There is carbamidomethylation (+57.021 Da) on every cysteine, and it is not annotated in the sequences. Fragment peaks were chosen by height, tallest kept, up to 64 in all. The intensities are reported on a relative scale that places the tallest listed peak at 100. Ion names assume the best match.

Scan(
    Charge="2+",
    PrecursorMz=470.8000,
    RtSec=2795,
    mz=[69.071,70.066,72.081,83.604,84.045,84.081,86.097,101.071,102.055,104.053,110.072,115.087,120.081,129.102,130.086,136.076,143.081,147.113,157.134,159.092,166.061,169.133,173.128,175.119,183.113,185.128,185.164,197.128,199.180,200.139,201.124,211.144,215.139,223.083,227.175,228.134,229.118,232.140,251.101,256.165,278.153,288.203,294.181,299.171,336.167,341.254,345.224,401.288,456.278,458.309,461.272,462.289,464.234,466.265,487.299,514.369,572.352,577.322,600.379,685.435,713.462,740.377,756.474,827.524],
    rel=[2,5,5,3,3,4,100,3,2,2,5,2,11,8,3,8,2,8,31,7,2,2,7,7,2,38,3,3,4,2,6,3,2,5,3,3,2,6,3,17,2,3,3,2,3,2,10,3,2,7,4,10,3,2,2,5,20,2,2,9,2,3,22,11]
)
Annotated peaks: 175.119 y1, 232.140 y2, 345.224 y3, 458.309 y4, 572.352 y5, 685.435 y6, 756.474 y7, 185.128 b2, 256.165 b3, 466.265 b5-17, 157.134 a2, 462.289 p-17^2, 115.087 internal AA-28, 143.081 internal AA, 199.180 internal IL-28, 200.139 internal LN-28, 227.175 internal IL, 228.134 internal LN, 299.171 internal ALN, 86.097 imm(L/I)
Best hit: IAALNILGR
Assignment confidence: 99%
Alternative assignments: none
Modifications: none; Chemical formula: C42H77N13O11; Calculated mass: 939.5866 Da; Error: -1.2 ppm; Share of listed intensity explained: 63%; Cleavages seen: 7 of 8; Taxon: Psylliodes chrysocephalus; Residues the ladder does not order: I1-A2

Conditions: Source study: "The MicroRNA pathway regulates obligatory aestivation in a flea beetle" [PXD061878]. Material from Psylliodes chrysocephalus was analysed. The study asks whether the microRNA pathway regulates obligatory summer dormancy (aestivation) in the cabbage stem flea beetle. Female adults fed dsRNA against Dicer-1 and Drosha, or control dsRNA against GFP, were sampled before aestivation (5 days) and during aestivation (15 days), with controls also at 30 days. Whole-body proteomes were compared by label-free quantification. The sample: material: whole body, adult females (pool of 4). The proteins underwent trypsin digestion. The spectra come from Q Exactive, and fragmentation was by HCD.